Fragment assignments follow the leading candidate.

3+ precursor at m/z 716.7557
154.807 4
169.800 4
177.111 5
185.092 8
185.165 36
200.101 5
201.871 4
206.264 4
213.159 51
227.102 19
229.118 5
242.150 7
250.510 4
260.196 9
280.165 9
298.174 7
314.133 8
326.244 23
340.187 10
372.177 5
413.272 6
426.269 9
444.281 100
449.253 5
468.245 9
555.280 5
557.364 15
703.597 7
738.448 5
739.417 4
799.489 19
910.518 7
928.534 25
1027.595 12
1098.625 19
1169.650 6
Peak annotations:
* 260.196 = y2+
* 444.281 = y4+
* 557.364 = y5+
* 799.489 = y7+
* 928.534 = y8+
* 1027.595 = y9+
* 1098.625 = y10+
* 213.159 = b2+
* 326.244 = b3+
* 738.448 = b7+
* 426.269 = y4-H2O+
* 910.518 = y8-H2O+
* 185.165 = a2+
* 185.092 = int(SP)
* 200.101 = int(QA)
* 227.102 = int(PE)
* 229.118 = int(VE)
* 242.150 = int(LQ)
* 280.165 = int(LPS-H2O)
* 298.174 = int(LPS)
* 314.133 = int(SPE)
* 340.187 = int(PEL)
* 372.177 = int(EEI)
* 413.272 = int(LLVS)
* 468.245 = int(PELQ)
Top candidate: VLLVSPELQAAVEEILPSLK (0.99)
Modifications: none
Elemental formula: C99H170N22O30
Theoretical neutral mass: 2147.2453 Da
Explained intensity: 89%
Bond coverage: 10 of 19
Organism: Homo sapiens
Order taken from the database: V1-L2, V4-E7, L8-A10, E14-I15, P17-S18, L19-K20

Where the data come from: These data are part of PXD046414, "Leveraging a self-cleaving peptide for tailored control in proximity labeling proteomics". Species sampled: Homo sapiens. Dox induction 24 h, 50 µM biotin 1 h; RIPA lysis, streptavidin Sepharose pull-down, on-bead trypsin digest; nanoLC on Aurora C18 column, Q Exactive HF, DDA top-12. Sample details: material: cells; extract: streptavidin pull-down of biotinylated proteins. Digestion: trypsin. The experiment used Q Exactive HF as its mass spectrometer. Multiply charged fragments may be listed at their singly charged m/z, since the data were charge-deconvoluted.